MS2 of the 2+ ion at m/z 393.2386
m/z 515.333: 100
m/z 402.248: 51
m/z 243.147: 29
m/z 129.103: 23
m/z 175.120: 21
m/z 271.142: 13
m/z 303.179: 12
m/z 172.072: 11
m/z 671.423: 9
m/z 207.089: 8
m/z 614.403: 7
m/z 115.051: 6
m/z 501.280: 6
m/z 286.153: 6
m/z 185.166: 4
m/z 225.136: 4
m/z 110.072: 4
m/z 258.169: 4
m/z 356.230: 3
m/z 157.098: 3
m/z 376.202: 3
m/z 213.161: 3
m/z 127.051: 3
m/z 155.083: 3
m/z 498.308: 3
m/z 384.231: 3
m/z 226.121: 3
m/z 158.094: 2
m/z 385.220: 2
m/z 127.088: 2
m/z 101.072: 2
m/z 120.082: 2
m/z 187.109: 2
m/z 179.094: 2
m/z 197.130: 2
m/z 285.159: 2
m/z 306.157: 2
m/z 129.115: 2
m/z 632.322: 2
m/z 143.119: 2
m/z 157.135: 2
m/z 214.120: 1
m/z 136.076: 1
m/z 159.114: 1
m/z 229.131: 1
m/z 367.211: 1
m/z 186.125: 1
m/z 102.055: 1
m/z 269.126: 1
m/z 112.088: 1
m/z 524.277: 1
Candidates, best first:
1) GGGVIVQR (confidence 0.99)
Modified residues: none
Error: +9.0 ppm
Matched intensity: 83%
Bond coverage: 6 of 7
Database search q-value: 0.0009
Observed mass: 784.463 Da
Order taken from the database: none
Matched peaks:
imm Q: 101.072
imm R-NH3: 112.088
b2: 115.051
int GV-CO: 129.103
imm R: 129.115
int GV: 157.098
y1-NH3: 158.094
b3: 172.072
y1: 175.120
int VI-CO: 185.166
int VI: 213.161
int GGV: 214.120
a4: 243.147
y4^2+: 258.169
b4: 271.142
y2-NH3: 286.153
y2: 303.179
y3-NH3: 385.220
y3: 402.248
y4-NH3: 498.308
y4: 515.333
y5: 614.403
y6: 671.423

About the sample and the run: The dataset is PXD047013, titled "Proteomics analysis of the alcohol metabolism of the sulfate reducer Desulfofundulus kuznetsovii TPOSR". This one is from Desulfofundulus sp. TPOSR. Sample conditions: strain: TPOSR (DSM 110707); genome: GCF_011393055.1; material: cells; treatment: methanol (20 mM) as electron donor; time: mid-exponential phase. Proteolysis was carried out with trypsin. Acquired on Orbitrap Exploris 480 with HCD.